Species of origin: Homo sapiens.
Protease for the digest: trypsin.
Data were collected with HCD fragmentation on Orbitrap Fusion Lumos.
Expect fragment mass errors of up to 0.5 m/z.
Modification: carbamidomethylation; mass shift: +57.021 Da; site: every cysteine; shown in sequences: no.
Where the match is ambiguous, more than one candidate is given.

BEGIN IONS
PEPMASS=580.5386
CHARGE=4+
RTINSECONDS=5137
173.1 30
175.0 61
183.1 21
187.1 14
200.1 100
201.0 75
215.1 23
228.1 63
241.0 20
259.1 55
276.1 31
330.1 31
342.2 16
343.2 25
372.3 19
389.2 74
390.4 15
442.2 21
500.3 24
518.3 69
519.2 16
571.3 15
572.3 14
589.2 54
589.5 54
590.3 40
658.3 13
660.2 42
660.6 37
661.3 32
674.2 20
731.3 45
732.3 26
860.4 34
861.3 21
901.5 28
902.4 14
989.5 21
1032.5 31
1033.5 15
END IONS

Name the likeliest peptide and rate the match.
NLDVMKEAMVQAEEAAAEITR
Match confidence: 99%

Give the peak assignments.
y1 175.0 | a2 200.1 | b2 228.1 | y2 276.1 | b3 343.2 | y3-NH3 372.3 | y3 389.2 | y3 isotope 390.4 | b4 442.2 | y4-H2O 500.3 | y4 518.3 | y4 isotope 519.2 | y5-H2O 571.3 | y5 589.5 | y6 660.2 | y7 731.3 | y7 isotope 732.3 | y8 860.4 | y8 isotope 861.3 | b8 or b17(2+) 901.5 | y9 989.5 | b9 1032.5 | b9 isotope 1033.5

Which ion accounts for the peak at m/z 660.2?
The ion y6 accounts for m/z 660.2: the last 6 residues (AAEITR), charge 1+.

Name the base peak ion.
That's a2 at m/z 200.1, in other words the first 2 residues (NL), charge 1+, minus CO.